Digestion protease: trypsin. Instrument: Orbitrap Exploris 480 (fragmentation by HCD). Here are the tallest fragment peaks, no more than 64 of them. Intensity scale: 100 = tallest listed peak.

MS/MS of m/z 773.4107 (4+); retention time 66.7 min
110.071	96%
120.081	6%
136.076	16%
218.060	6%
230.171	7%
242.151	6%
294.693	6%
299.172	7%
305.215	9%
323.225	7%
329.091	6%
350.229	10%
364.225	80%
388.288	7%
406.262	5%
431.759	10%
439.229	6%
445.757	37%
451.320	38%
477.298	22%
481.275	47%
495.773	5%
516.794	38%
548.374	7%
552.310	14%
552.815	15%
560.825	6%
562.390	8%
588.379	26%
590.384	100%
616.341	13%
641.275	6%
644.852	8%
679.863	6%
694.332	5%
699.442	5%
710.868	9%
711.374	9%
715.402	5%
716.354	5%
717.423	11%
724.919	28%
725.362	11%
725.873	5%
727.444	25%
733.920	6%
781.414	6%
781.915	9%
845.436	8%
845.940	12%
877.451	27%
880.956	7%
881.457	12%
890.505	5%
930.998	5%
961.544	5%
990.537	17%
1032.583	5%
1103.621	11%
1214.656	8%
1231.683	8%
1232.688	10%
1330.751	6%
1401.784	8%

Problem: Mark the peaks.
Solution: 451.320 y1 | 588.379 y2 | 294.693 y2 2+ | 717.423 y3 | 877.451 y4 | 439.229 y4 2+ | 990.537 y5 | 495.773 y5 2+ | 1330.751 y8 | 1401.784 y9 | 406.262 b1 | 477.298 b2 | 590.384 b3 | 727.444 b4 | 364.225 b4 2+ | 890.505 b5 | 445.757 b5 2+ | 961.544 b6 | 481.275 b6 2+ | 1032.583 b7 | 516.794 b7 2+ | 1103.621 b8 | 552.310 b8 2+ | 1231.683 b9 | 616.341 b9 2+ | 644.852 b10 2+ | 781.414 b12 2+ | 845.436 b13 2+ | 880.956 b14 2+ | 1214.656 b9-NH3 | 716.354 b11-NH3 2+ | 562.390 a3 | 218.060 int. GC(cam) | 242.151 int. LQ | 299.172 int. QAV | 110.071 Imm-H | 136.076 Imm-Y | 305.215 whole tag | 552.815 b8 2+ M+1 | 781.915 b12 2+ M+1 | 845.940 b13 2+ M+1 | 881.457 b14 2+ M+1 | 1232.688 b9 M+1

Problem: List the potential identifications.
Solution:
1) (tmtpro)-TALHYAAAQGC(cam)LQAVQILC(cam)EHK(tmtpro), 90%

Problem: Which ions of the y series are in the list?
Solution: y1, y2, y3, y4, y5, y8 and y9.